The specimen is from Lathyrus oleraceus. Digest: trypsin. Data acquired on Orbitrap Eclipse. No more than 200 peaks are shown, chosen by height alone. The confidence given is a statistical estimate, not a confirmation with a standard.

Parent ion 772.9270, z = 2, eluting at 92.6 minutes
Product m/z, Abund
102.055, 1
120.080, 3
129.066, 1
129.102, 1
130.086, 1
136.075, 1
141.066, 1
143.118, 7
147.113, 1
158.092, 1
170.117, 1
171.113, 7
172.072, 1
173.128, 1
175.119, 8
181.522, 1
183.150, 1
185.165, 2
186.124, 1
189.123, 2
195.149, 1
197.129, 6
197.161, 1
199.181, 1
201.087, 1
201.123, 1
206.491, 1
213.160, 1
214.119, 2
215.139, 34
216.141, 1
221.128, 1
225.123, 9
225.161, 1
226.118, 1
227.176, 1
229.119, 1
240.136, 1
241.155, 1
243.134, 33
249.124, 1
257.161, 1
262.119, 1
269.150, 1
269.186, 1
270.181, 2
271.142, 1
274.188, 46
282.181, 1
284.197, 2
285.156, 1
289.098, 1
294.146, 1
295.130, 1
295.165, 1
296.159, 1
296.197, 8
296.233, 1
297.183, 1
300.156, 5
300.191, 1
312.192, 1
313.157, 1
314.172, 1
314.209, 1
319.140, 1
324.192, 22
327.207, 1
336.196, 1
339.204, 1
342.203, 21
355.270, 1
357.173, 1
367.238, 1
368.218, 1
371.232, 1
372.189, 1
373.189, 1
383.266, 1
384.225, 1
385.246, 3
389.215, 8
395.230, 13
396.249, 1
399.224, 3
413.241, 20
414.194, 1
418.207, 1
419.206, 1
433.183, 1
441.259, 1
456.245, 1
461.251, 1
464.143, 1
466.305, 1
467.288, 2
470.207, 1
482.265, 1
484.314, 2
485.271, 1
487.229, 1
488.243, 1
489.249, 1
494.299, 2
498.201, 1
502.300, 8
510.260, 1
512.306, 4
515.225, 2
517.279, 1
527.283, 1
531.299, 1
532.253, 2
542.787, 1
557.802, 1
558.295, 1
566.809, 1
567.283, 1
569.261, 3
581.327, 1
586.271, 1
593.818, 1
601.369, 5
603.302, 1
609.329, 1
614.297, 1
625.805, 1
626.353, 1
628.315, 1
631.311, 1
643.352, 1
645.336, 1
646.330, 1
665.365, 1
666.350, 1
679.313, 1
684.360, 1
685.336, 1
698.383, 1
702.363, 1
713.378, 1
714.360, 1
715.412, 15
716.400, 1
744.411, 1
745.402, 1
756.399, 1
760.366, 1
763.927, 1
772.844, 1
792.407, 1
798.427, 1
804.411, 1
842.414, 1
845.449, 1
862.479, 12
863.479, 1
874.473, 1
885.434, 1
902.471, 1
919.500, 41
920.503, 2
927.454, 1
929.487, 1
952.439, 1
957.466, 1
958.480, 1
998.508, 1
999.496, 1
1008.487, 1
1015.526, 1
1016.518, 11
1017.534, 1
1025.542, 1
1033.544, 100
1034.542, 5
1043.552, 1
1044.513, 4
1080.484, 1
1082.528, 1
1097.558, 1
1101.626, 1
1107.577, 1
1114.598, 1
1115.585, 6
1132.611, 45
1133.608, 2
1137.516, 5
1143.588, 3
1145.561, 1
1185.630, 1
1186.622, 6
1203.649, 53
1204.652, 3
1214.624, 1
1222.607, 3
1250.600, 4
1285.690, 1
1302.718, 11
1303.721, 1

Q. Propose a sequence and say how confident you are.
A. ELVAVNGFNVLDVR [99%]

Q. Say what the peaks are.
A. 102.055 a1, 120.080 imm F, 143.118 internal VA-28, 158.092 y1-17, 171.113 internal VA, 172.072 internal NG, 175.119 y1, 185.165 internal LV-28, 186.124 internal VN-28, 201.123 internal LD-28, 213.160 internal LV, 214.119 internal VN, 215.139 a2, 216.141 a2 iso1, 225.123 b2-18, 229.119 internal LD, 243.134 b2, 257.161 y2-17, 262.119 internal FN, 270.181 internal VAV, 271.142 internal VNG, 274.188 y2, 284.197 internal LVA, 285.156 internal AVN, 314.209 a3, 319.140 internal NGF, 324.192 b3-18, 342.203 b3, 372.189 y3-17, 383.266 internal LVAV, 384.225 internal VAVN, 385.246 a4, 389.215 y3, 395.230 b4-18, 413.241 b4, 418.207 internal VNGF, 433.183 internal NGFN, 484.314 a5, 485.271 y4-17, 494.299 b5-18, 502.300 y4, 512.306 b5, 517.279 y9^2, 557.802 y10-18^2, 558.295 y10-17^2, 566.809 y10^2, 593.818 y11-17^2, 601.369 y5, 609.329 b6-17, 626.353 b6, 643.352 y12-17^2, 665.365 b7-18, 666.350 b7-17, 698.383 y6-17, 715.412 y6, 763.927 p-18^2, 845.449 y7-17, 862.479 y7, 863.479 y7 iso1, 902.471 y8-17, 919.500 y8, 920.503 y8 iso1, 927.454 b9-17, 1015.526 y9-18, 1016.518 y9-17, 1025.542 b10-18, 1033.544 y9, 1034.542 y9 iso1, 1043.552 b10, 1114.598 y10-18, 1115.585 y10-17, 1132.611 y10, 1133.608 y10 iso1, 1185.630 y11-18, 1186.622 y11-17, 1203.649 y11, 1204.652 y11 iso1, 1285.690 y12-17, 1302.718 y12, 1303.721 y12 iso1

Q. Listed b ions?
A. b2, b3, b4, b5, b6 and b10.

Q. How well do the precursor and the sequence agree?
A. Error in ppm: +2.3 (calculated m/z 772.9252).

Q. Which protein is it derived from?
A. Rhodanese-like domain-containing protein 9 (KIW84_032379, A0A9D5AYL7, Pisum sativum), residues 57 to 70.